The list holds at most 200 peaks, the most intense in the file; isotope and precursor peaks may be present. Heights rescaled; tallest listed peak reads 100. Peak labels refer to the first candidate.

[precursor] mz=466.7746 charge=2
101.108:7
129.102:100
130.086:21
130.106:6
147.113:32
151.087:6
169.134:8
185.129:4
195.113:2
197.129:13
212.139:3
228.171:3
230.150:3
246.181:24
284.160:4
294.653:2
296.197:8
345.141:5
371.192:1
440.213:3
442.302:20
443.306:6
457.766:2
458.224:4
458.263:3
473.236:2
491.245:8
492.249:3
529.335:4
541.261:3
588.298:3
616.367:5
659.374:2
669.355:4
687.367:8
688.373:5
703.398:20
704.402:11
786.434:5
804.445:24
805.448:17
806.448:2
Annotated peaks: 147.11: y1 | 246.18: y2 | 442.30: y4 | 529.34: y5 | 616.37: y6 | 703.40: y7 | 804.45: y8 | 230.15: b2 | 491.25: b5 | 588.30: b6 | 294.65: b6++ | 687.37: b7 | 786.43: b8 | 129.10: y1-H2O | 130.09: y1-NH3 | 228.17: y2-H2O | 212.14: b2-H2O | 473.24: b5-H2O | 669.36: b7-H2O | 101.11: a1 | 659.37: a7 | 457.77: parent-H2O++ | 458.26: parent-NH3++ | 169.13: int(PV-CO) | 197.13: int(PV) | 284.16: int(SPV) | 296.20: int(PVV) | 371.19: int(SSPV) | 130.11: y1-H2O isotope | 443.31: y4 isotope | 492.25: b5 isotope | 688.37: b7 isotope | 704.40: y7 isotope | 805.45: y8 isotope | 806.45: y8 2nd isotope
Hits:
1) KTSSSPVVK (secure, 99%)
Formula: C40H73N11O14 | Calculated mass: 931.5338 Da | Precursor mass error: +0.9 ppm | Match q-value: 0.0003 | Order not shown by the fragments: none

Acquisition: The sample derives from Rattus norvegicus. Experimental condition: method: nanoLC-MS/MS, data-dependent acquisition, label-free. Digestion protease: trypsin.